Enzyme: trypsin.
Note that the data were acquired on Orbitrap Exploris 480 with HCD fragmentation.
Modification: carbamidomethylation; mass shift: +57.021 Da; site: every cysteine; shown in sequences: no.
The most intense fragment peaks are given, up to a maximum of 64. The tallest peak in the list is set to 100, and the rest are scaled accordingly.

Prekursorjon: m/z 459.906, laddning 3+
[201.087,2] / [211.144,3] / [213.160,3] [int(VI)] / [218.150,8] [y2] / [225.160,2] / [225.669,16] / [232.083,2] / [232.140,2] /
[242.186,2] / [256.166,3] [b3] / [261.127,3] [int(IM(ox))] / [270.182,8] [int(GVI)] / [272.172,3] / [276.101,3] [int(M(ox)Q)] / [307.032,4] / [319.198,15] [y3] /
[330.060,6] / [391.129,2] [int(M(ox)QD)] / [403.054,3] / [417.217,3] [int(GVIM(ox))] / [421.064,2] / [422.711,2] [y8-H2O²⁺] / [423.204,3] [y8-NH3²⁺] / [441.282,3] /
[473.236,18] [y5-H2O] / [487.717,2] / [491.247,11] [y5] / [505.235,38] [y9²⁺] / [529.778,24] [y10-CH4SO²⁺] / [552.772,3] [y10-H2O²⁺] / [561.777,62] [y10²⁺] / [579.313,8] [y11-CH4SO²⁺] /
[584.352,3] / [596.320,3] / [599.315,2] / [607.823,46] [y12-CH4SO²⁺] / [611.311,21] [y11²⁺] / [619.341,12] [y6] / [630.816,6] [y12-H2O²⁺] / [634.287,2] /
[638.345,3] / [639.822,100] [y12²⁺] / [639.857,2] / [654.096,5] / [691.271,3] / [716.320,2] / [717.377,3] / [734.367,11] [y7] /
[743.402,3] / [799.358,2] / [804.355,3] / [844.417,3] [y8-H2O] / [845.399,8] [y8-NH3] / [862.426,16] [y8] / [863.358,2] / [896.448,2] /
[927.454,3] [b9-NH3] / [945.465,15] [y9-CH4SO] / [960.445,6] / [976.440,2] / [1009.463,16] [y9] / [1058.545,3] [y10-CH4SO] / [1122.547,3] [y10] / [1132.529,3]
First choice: VGVIM(ox)QDKGDTAK
Chance of being right: 0.99
Mods: oxidation on M5
Cleavages seen: 10 of 12
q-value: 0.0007
Order taken from the database: G9-D10, A12-K13